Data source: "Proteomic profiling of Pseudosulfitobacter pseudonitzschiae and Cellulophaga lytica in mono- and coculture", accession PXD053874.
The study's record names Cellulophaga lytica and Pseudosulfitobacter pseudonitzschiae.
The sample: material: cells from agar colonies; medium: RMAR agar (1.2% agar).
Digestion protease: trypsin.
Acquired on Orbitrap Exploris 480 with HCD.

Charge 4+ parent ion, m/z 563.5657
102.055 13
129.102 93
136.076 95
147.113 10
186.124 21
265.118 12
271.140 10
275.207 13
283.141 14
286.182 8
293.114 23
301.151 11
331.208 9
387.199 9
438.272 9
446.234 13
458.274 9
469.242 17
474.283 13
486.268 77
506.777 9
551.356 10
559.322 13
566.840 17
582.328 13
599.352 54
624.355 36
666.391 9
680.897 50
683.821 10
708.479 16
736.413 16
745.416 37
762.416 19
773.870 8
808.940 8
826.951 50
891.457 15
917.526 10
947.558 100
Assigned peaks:
* 147.113 = y1 +K
* 275.207 = y2 +K
* 438.272 = y3 +Y
* 551.356 = y4 +L
* 947.558 = y8
* 474.283 = y8^2
* 566.840 = y10^2 +GK
* 624.355 = y11^2 +D
* 680.897 = y12^2 +L
* 745.416 = y13^2 +E
* 826.951 = y14^2 +Y
* 387.199 = b4
* 486.268 = b5 +V
* 599.352 = b6 +L
* 762.416 = b7 +Y
* 891.457 = b8 +E
* 446.234 = b8^2
* 129.102 = y1-H2O
* 736.413 = y13-H2O^2
* 469.242 = b5-NH3
* 582.328 = b6-NH3
* 458.274 = a5
* 186.124 = internal-KG
* 265.118 = internal-YE-CO
* 271.140 = internal-GNV
* 293.114 = internal-YE
* 301.151 = internal-DGK
* 102.055 = E immonium
* 136.076 = Y immonium
Assignment: SKGNVLYELDGKPALDLYKK [99%]
Formula: C103H167N25O31 | Calculated mass: 2250.2260 Da | Precursor error: +3.4 ppm | Matched intensity: 88% | Protein: FIST C domain-containing protein (Celly_1238, F0RGN7) | Position in protein: 206-225 | Species: Cellulophaga lytica